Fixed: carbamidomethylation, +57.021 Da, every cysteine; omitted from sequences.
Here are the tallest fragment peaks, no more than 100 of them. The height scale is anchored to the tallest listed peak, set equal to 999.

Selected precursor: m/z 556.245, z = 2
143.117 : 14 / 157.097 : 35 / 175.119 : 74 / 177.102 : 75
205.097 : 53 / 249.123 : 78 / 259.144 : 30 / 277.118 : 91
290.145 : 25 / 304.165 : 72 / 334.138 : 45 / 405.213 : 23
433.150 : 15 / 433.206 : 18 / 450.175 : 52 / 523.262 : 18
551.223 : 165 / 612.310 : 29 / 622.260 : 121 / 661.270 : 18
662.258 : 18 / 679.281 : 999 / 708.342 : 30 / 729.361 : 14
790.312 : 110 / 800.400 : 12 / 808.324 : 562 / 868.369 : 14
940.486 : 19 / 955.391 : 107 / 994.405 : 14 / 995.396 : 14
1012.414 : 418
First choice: VGFEGATCDR (confidence 0.99)
Modifications: only the fixed ones; Formula: C45H70N14O17S; Matched intensity: 94%; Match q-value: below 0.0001; Source protein: Laminin subunit alpha-5 (LAMA5, O15230); Protein positions: 564-573; Taxon: Homo sapiens
Peak annotations: {"y1": 175.12, "y2": 290.15, "y3": 450.18, "y4": 551.22, "y5": 622.26, "y6": 679.28, "y7": 808.32, "y8": 955.39, "y9": 1012.41, "b2": 157.10, "b3": 304.17, "b4": 433.21, "y3-NH3": 433.15, "y6-H2O": 661.27, "y6-NH3": 662.26, "y7-H2O": 790.31, "y9-H2O": 994.41, "a4": 405.21, "internal-GF-CO": 177.10, "internal-GF": 205.10, "internal-FE-CO": 249.12, "internal-FE": 277.12, "internal-GFE": 334.14}

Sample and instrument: This sample is of Homo sapiens origin. Sample conditions: material: kidney glomeruli (laser-microdissected, FFPE biopsy); clinical group: membranous nephropathy. Proteolysis was carried out with trypsin. MS used: Q Exactive.